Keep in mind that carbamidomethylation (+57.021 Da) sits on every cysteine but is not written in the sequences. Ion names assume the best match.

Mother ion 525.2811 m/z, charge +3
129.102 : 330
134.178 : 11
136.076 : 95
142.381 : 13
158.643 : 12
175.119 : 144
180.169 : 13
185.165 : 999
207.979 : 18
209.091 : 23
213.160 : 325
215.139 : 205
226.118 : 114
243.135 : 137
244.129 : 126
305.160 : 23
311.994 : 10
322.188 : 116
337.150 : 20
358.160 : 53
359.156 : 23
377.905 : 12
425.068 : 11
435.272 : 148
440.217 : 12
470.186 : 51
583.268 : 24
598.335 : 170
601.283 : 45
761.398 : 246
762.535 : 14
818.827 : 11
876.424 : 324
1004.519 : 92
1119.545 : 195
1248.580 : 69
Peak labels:
* 175.12 = y1
* 322.19 = y2
* 435.27 = y3
* 598.34 = y4
* 761.40 = y5
* 876.42 = y6
* 1004.52 = y7
* 1119.55 = y8
* 1248.58 = y9
* 213.16 = b2
* 305.16 = y2-NH3
* 185.17 = a2
* 215.14 = internal LE-CO
* 243.14 = internal LE
* 244.13 = internal DK
* 358.16 = internal LED
* 359.16 = internal DKD
* 440.22 = internal YYL
* 136.08 = immonium Y
Likeliest peptide: IVLEDKDYYLFR [99%]
Theoretical neutral mass: 1572.8188 Da; Precursor error: +1.7 ppm; Share of listed intensity explained: 83%; Backbone bonds with an ion: 10 of 11; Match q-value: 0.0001; Protein match: 10 kDa heat shock protein, mitochondrial (B5G465); Location: 81-92; Order not fixed by the main ion series: I1-V2

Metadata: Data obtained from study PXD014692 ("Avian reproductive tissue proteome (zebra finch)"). Sample species: Taeniopygia guttata. Sample conditions: run type: fraction series; extract: RIPA buffer protein extract, SDS-PAGE in-gel tryptic digest. Proteins were digested with trypsin. Precursors were fragmented using HCD; instrument: Q Exactive.